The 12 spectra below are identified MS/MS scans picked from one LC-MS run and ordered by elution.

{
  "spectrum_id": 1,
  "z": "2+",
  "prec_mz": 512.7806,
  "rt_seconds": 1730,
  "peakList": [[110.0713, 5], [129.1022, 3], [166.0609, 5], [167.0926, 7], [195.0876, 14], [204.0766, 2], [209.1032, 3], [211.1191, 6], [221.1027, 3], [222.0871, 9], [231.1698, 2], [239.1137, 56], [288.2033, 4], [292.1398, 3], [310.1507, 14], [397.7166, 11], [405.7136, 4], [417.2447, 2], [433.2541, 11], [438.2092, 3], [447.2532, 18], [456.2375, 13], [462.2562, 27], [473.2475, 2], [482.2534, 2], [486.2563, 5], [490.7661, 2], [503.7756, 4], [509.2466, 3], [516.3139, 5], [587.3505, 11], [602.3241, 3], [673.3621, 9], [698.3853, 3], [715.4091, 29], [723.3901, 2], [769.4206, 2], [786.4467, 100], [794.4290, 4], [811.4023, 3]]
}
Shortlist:
#1 THAQAVERI (0.99)
Molecular formula: C43H73N15O14; Theoretical neutral mass: 1023.5461 Da; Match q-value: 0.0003
Annotated peaks: immonium H (110.0713), HA internal (209.1032), a2 (211.1191), b2-H2O (221.1027), b2 (239.1137), y2 (288.2033), b3-H2O (292.1398), b3 (310.1507), y3 (417.2447), b4 (438.2092), y8(2+) (462.2562), prec-H2O(2+) (503.7756), b5 (509.2466), y4 (516.3139), y5 (587.3505), y6-NH3 (698.3853), y6 (715.4091), y7-NH3 (769.4206), y7 (786.4467)

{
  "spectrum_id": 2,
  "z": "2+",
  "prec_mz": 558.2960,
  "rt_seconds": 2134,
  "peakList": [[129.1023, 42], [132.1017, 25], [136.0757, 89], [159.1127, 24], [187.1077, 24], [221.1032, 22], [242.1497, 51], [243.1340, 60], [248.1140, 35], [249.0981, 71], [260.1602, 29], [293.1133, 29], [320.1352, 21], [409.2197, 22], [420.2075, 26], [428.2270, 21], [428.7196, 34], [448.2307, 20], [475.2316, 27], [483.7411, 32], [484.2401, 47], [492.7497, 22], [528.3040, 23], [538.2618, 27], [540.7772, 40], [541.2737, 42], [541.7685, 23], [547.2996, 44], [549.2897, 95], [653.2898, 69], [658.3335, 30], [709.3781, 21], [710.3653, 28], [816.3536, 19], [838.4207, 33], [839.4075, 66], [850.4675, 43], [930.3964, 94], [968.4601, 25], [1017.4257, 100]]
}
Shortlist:
#1 QHAKVYEQL (0.90)
Molecular formula: C50H78N14O15; Theoretical neutral mass: 1114.5771 Da; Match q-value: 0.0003
Annotated peaks: y1 (132.1017), immonium Y (136.0757), y2-H2O (242.1497), y2-NH3 (243.1340), b2-H2O (248.1140), b2-NH3 (249.0981), y2 (260.1602), YE internal (293.1133), b3-NH3 (320.1352), b7-NH3(2+) (420.2075), b7(2+) (428.7196), b4-NH3 (448.2307), b8-H2O(2+) (483.7411), b8-NH3(2+) (484.2401), b8(2+) (492.7497), b5-NH3 (547.2996), prec-H2O(2+) (549.2897), b6-H2O (709.3781), b6-NH3 (710.3653), b7-H2O (838.4207), b7-NH3 (839.4075), y7 (850.4675)

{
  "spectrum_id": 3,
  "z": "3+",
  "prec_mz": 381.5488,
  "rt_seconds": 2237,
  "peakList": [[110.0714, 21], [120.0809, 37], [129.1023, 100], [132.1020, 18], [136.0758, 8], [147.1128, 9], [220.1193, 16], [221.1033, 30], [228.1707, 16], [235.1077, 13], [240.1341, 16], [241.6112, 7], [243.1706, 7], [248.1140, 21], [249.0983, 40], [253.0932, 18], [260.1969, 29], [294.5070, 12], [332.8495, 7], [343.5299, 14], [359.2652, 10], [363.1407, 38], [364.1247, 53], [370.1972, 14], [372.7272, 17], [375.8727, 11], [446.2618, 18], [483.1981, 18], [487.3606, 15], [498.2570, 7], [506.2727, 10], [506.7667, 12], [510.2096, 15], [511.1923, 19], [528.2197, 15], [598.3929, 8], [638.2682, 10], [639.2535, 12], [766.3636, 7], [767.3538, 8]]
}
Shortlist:
#1 QHDFQKVKL (0.99)
Molecular formula: C52H83N15O14; Theoretical neutral mass: 1141.6244 Da; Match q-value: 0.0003
Annotated peaks: immonium H (110.0714), immonium F (120.0809), y1 (132.1020), KV internal (228.1707), y2-NH3 (243.1706), b2-H2O (248.1140), b2-NH3 (249.0983), HD internal (253.0932), y2 (260.1969), y3 (359.2652), b3-H2O (363.1407), b3-NH3 (364.1247), prec-NH3(3+) (375.8727), y4 (487.3606), b8(2+) (506.2727), b4-H2O (510.2096), b4-NH3 (511.1923), b4 (528.2197), y5-NH3 (598.3929), b5-H2O (638.2682), b5-NH3 (639.2535), b6-H2O (766.3636), b6-NH3 (767.3538)

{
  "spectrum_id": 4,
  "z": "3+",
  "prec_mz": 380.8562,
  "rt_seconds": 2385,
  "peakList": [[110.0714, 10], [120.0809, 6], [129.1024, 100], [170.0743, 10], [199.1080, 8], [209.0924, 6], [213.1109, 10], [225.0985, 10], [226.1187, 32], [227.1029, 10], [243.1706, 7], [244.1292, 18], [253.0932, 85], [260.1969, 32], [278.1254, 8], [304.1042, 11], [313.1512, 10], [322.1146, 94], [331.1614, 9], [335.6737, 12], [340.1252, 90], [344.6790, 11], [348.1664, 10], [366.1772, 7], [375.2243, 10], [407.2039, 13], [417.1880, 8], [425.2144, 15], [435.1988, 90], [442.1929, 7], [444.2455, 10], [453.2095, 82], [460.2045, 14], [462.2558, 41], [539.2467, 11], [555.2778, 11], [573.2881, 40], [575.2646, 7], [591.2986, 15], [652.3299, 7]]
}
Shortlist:
#1 DHSLPESDKI (0.99)
Molecular formula: C48H77N13O19; Theoretical neutral mass: 1139.5459 Da; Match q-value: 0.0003
Annotated peaks: immonium H (110.0714), PE-CO internal (199.1080), PE-H2O internal (209.0924), a2 (225.0985), PE internal (227.1029), y2-NH3 (243.1706), DK internal (244.1292), b2 (253.0932), y2 (260.1969), SDK-H2O internal (313.1512), b3-H2O (322.1146), SDK internal (331.1614), y6-H2O(2+) (335.6737), b3 (340.1252), y6(2+) (344.6790), y3 (375.2243), a4 (425.2144), b4-H2O (435.1988), y4-H2O (444.2455), b4 (453.2095), ESDK internal (460.2045), y4 (462.2558), y5-H2O (573.2881), y5 (591.2986)

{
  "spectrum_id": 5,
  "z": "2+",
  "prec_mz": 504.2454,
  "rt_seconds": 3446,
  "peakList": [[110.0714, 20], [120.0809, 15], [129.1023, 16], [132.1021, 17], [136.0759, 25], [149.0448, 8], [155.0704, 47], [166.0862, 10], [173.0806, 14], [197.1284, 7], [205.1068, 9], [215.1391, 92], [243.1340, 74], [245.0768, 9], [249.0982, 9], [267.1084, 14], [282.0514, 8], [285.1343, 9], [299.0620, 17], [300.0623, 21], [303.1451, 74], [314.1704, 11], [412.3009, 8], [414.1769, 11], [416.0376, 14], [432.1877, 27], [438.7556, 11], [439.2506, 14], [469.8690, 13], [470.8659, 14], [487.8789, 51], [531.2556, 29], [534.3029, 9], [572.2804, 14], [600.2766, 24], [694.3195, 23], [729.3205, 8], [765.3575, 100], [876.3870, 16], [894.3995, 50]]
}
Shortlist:
#1 IEAYVEHF (0.99)
Molecular formula: C48H66N10O14; Theoretical neutral mass: 1006.4760 Da; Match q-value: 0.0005
Annotated peaks: immonium H (110.0714), immonium F (120.0809), immonium Y (136.0759), y1 (166.0862), a2 (215.1391), b2 (243.1340), EH-H2O internal (249.0982), EH internal (267.1084), y2-H2O (285.1343), y2 (303.1451), b3 (314.1704), y3-H2O (414.1769), y3 (432.1877), y4 (531.2556), y5 (694.3195), y6 (765.3575), y7-H2O (876.3870), y7 (894.3995)

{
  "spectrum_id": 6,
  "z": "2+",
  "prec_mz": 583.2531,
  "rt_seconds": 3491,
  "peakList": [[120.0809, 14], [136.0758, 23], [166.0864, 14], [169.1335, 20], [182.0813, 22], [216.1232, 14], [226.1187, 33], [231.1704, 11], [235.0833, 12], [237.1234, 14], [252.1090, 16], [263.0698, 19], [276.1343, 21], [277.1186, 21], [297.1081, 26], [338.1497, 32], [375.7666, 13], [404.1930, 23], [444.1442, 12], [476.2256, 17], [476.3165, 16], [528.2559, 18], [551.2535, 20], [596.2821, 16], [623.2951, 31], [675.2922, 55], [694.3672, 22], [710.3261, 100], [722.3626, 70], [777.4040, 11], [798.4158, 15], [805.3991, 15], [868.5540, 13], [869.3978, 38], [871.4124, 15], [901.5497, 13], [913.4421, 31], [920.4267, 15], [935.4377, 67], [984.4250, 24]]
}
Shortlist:
#1 FRGDFVM[Oxidation]DY (0.99)
Molecular formula: C53H72N12O16S; Theoretical neutral mass: 1164.4910 Da; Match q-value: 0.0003
Annotated peaks: immonium F (120.0809), immonium Y (136.0758), y1 (182.0813), y2 (297.1081), y3 (444.1442), b4 (476.2256), prec-CH4SO(2+) (551.2535), b5 (623.2951), a6 (694.3672), b6 (722.3626), b7-CH4SO (805.3991), b7 (869.3978), b8-CH4SO (920.4267), b8 (984.4250)

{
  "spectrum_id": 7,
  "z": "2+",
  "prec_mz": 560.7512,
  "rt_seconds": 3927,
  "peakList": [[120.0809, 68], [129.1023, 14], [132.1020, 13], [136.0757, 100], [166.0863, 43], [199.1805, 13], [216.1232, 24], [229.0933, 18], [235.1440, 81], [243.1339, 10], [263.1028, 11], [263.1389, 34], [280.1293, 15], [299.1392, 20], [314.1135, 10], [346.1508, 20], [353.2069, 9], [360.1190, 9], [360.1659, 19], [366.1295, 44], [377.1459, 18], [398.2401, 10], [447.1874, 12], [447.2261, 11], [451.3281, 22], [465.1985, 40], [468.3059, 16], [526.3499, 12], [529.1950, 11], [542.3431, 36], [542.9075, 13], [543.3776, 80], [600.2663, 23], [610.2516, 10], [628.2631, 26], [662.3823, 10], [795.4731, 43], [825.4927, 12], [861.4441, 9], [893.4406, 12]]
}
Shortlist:
#1 VYSDYVNNF (0.99)
Molecular formula: C52H69N11O17; Theoretical neutral mass: 1119.4873 Da; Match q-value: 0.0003
Annotated peaks: immonium F (120.0809), immonium Y (136.0757), y1 (166.0863), NN internal (229.0933), a2 (235.1440), y2-NH3 (263.1028), b2 (263.1389), y2 (280.1293), YSD internal (366.1295), y3-NH3 (377.1459), b4-H2O (447.1874), b4 (465.1985), YSDY internal (529.1950), a5 (600.2663), b5-H2O (610.2516), b5 (628.2631)

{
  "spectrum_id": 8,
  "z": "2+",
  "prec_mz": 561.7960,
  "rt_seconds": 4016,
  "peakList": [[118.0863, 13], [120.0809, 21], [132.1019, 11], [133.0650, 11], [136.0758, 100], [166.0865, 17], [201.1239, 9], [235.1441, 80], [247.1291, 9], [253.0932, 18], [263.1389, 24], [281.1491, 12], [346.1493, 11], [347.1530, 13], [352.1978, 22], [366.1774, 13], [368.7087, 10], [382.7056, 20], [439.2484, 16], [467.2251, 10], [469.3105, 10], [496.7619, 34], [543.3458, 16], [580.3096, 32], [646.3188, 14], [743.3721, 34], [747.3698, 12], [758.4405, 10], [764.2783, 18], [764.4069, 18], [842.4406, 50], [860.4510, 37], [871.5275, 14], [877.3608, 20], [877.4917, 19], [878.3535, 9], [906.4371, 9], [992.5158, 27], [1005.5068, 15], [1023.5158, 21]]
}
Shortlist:
#1 VYLTHLDYV (0.99)
Molecular formula: C54H79N11O15; Theoretical neutral mass: 1121.5757 Da; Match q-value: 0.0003
Annotated peaks: y1 (118.0863), immonium Y (136.0758), a2 (235.1441), b2 (263.1389), y2 (281.1491), LTH internal (352.1978), HLD internal (366.1774), THLD internal (467.2251), y5 (646.3188), y6 (747.3698), b7 (842.4406), y7 (860.4510), b8 (1005.5068), y8 (1023.5158)

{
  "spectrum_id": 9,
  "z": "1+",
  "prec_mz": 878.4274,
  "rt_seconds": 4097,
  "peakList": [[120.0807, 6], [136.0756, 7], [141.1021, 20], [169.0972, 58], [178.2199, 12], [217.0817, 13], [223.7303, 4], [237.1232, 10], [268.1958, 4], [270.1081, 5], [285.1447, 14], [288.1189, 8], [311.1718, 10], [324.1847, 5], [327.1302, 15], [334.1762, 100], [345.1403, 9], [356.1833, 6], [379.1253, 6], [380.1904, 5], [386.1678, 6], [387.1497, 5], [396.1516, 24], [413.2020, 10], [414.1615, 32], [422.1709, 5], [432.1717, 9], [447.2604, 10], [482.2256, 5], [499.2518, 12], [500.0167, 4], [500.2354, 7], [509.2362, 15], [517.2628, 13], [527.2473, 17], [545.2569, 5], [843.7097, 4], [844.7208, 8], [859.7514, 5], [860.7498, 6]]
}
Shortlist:
#1 SEAGSLPAF (0.99)
Molecular formula: C39H59N9O14; Theoretical neutral mass: 877.4181 Da; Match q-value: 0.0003
Annotated peaks: immonium F (120.0807), PA-CO internal (141.1021), PA internal (169.0972), b2 (217.0817), y2 (237.1232), b3 (288.1189), b4-H2O (327.1302), y3 (334.1762), b4 (345.1403), b5-H2O (414.1615), b5 (432.1717), y4 (447.2604), a6 (517.2628), b6-H2O (527.2473), b6 (545.2569)

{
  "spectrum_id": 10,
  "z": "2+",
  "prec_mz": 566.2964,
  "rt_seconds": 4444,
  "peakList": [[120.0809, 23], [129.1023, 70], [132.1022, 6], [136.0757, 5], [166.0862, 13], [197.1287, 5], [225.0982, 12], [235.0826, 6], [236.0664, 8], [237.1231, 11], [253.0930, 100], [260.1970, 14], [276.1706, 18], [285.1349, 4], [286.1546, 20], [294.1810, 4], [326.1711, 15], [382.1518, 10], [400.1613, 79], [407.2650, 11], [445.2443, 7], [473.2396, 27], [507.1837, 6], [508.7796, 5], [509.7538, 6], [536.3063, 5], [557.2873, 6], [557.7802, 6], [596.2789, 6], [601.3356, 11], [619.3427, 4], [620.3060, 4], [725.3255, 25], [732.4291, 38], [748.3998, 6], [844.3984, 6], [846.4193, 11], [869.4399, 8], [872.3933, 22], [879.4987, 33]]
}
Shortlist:
#1 DHFPVEFKL (0.99)
Molecular formula: C55H78N12O14; Theoretical neutral mass: 1130.5760 Da; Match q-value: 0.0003
Annotated peaks: immonium F (120.0809), y1 (132.1022), PV internal (197.1287), a2 (225.0982), b2-H2O (235.0826), b2 (253.0930), y2 (260.1970), FK internal (276.1706), HF internal (285.1349), PVE internal (326.1711), b3-H2O (382.1518), b3 (400.1613), y3 (407.2650), FPVE internal (473.2396), y8(2+) (508.7796), y4 (536.3063), prec-H2O(2+) (557.2873), prec-NH3(2+) (557.7802), b5 (596.2789), PVEFK internal (601.3356), b6 (725.3255), y6 (732.4291), a7 (844.3984), b7 (872.3933), y7 (879.4987)

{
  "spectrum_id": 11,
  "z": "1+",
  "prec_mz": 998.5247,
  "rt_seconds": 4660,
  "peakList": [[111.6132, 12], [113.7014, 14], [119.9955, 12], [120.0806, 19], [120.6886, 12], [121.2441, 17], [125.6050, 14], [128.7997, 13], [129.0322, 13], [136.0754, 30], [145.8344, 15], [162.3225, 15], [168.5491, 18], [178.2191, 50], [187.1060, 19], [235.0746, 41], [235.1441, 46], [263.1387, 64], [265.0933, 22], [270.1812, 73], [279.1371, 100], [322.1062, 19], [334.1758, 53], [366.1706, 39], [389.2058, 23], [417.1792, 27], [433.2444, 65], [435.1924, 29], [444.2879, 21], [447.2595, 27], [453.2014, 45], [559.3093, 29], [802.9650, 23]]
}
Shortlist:
#1 VYLGLSSM[Oxidation]L (0.99)
Molecular formula: C45H75N9O14S; Theoretical neutral mass: 997.5154 Da; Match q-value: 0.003
Annotated peaks: immonium Y (136.0754), SM[Oxidation] internal (235.0746), a2 (235.1441), b2 (263.1387), y2 (279.1371), SSM[Oxidation] internal (322.1062), YLG internal (334.1758), y3 (366.1706), y4-CH4SO (389.2058), b4 (433.2444), y4-H2O (435.1924), YLGL internal (447.2595), y4 (453.2014), y6-CH4SO (559.3093)

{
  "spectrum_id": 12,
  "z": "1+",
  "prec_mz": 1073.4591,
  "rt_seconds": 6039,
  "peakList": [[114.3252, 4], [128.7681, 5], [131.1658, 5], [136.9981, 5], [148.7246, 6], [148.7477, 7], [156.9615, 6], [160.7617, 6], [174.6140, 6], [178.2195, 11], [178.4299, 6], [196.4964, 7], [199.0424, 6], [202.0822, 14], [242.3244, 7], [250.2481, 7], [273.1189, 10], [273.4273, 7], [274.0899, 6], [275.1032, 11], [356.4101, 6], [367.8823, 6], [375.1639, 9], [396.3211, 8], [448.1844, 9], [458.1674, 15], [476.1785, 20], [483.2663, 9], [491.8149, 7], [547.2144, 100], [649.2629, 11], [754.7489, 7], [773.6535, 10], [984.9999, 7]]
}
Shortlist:
#1 [Gln->pyro-Glu]-QYSNAFDVF (0.90)
Molecular formula: C51H64N10O16; Theoretical neutral mass: 1072.4502 Da; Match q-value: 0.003
Annotated peaks: SNA internal (273.1189), b2 (275.1032), a4 (448.1844), b4-H2O (458.1674), b4 (476.1785), b5 (547.2144)

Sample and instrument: organism=Homo sapiens. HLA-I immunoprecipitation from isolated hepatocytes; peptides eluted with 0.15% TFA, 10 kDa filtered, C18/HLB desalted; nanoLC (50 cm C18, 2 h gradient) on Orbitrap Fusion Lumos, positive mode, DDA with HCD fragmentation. Sample conditions: extract: HLA-I bound peptides (immunoprecipitation). Note that the peptides were measured with no protease digestion. Acquired on Orbitrap Fusion Lumos with HCD.